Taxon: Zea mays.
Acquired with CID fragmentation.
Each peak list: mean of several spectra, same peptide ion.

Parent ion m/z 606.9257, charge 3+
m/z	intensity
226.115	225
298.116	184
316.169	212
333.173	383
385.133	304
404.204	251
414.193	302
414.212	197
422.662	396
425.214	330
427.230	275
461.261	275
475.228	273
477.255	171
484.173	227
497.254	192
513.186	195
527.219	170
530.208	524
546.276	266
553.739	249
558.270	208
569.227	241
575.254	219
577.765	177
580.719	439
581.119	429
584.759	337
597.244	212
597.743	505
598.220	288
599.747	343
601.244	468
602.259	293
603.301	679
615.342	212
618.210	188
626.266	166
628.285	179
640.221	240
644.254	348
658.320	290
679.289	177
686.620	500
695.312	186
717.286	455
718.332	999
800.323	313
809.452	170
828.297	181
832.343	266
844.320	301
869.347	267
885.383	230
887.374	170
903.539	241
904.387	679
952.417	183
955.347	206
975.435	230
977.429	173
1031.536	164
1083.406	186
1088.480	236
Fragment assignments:
333.173  y3
404.204  y4
475.228  y5
546.276  y6
603.301  y7
718.332  y8
904.387  y10
975.435  y11
530.208  b5
601.244  b6
844.320  b8
887.374  y10-NH3
955.347  b10-NH3
1083.406  b11-H2O
Proposed sequence: VDAEDANEAGEDGAAAEGK
Confidence: 99%
Modifications: none; Molecular formula: C71H111N21O35; Bonds covered: 10 of 18; Order taken from the database: V1-D5, N7-E8, G10-E11, E17-K19